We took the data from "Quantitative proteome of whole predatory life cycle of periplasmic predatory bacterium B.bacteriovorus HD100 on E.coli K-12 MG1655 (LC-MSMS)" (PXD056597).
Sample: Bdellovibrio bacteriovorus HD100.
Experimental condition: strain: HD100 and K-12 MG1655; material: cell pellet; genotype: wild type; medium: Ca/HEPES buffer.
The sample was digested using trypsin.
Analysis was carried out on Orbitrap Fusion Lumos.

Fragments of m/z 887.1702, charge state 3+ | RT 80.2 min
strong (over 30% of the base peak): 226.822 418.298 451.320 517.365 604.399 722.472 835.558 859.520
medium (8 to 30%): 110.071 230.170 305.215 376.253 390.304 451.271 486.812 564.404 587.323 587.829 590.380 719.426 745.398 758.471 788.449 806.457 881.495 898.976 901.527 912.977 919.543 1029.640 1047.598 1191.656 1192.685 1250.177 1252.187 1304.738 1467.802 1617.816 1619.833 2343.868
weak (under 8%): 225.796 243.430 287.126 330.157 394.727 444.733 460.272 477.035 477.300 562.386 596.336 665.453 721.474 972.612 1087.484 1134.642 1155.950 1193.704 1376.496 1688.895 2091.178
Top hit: [TMTpro]-ATIESIQSGLYYGHLGTIK[TMTpro]
Probability: 99%
Modified residues: a TMTpro tag on the N-terminus and a TMTpro tag on K19
Elemental formula: C109[13C]14H197N25[15N]4O35
Calculated monoisotopic mass: 2658.4878 Da
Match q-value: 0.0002
Source protein: Type III pantothenate kinase (coaX, Q6MHI0)
Organism: Bdellovibrio bacteriovorus
Peak assignments:
y_1 451.320
y_2 564.404
y_3 665.453
y_4 722.472
y_5 835.558
y_6 972.612
y_6^2 486.812
y_7 1029.640
b_1 376.253
b_2 477.300
b_3 590.380
b_4 719.426
b_5 806.457
b_6 919.543
b_7 1047.598
b_8 1134.642
b_9 1191.656
b_10 1304.738
b_11 1467.802
b_14^2 912.977
b_5-18 788.449
b_6-18 901.527
a_3 562.386
parent-17^3 881.495
imm(H) 110.071
whole tag 305.215